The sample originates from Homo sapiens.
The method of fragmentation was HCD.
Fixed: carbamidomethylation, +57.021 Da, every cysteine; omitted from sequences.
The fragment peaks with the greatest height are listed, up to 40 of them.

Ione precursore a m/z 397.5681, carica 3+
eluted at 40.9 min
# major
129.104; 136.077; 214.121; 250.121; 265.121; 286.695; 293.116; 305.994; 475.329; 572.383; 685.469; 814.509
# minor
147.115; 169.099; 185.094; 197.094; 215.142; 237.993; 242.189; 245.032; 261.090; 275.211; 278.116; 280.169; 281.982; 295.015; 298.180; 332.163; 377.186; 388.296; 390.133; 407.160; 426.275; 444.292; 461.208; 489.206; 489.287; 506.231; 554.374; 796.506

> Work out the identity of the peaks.
147.115 (y1 +K) | 275.211 (y2 +K) | 388.296 (y3 +L) | 475.329 (y4 +S) | 572.383 (y5 +P) | 286.695 (y5 2+) | 685.469 (y6 +I) | 814.509 (y7 +E) | 489.287 (y8 2+ +Y) | 214.121 (b2 +VN) | 377.186 (b3 +Y) | 506.231 (b4 +E) | 129.104 (y1-H2O) | 554.374 (y5-H2O) | 796.506 (y7-H2O) | 197.094 (b2-NH3) | 489.206 (b4-NH3) | 185.094 (int. PS) | 242.189 (int. LK) | 250.121 (int. NY-CO) | 265.121 (int. YE-CO) | 278.116 (int. NY) | 280.169 (int. IPS-H2O) | 293.116 (int. YE) | 298.180 (int. IPS) | 407.160 (int. NYE) | 426.275 (int. PSLK) | 136.077 (imm Y)

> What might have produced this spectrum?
{"VNYEIPSLKK": "99%"}

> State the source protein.
CDK5 regulatory subunit-associated protein 3 (CDK5RAP3, Q96JB5), residues 122 to 131.

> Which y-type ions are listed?
y1, y2, y3, y4, y5, y6, y7 and y8.

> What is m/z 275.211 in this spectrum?
The peak at m/z 275.211 comes from y2, that is, the last 2 residues (KK), charge 1+.

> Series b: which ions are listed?
b2, b3 and b4.